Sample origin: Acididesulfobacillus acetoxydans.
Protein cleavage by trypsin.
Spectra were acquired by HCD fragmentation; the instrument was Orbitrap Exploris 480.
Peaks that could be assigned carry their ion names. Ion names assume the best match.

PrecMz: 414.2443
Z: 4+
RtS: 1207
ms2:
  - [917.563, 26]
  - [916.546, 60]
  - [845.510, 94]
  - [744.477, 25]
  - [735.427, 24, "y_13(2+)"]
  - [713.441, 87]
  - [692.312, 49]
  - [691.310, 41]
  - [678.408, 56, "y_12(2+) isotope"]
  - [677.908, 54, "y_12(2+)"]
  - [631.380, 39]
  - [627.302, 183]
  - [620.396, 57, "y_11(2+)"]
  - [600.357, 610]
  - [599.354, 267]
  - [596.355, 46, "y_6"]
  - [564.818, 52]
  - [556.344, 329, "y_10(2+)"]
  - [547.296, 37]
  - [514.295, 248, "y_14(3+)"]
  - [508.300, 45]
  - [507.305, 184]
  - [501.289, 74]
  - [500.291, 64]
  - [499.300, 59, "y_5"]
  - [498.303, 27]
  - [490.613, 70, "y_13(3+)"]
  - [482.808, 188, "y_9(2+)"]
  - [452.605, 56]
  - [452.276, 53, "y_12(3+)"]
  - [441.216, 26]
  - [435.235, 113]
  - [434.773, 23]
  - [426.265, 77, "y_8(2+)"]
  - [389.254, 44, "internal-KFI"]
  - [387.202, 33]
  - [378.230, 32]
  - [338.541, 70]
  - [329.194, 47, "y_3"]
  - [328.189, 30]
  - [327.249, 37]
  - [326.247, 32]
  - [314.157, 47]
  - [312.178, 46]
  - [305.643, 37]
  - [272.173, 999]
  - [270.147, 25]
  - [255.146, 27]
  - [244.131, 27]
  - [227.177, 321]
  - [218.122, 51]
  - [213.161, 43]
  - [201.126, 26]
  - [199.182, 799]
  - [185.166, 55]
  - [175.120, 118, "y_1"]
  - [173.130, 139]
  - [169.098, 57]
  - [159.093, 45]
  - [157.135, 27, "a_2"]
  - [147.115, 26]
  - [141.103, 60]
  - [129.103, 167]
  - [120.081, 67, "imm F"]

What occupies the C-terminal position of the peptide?
R, arginine.

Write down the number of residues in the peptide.
15 residues long.

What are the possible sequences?
IADDKFIVRPGIPGR
Assignment confidence: fairly confident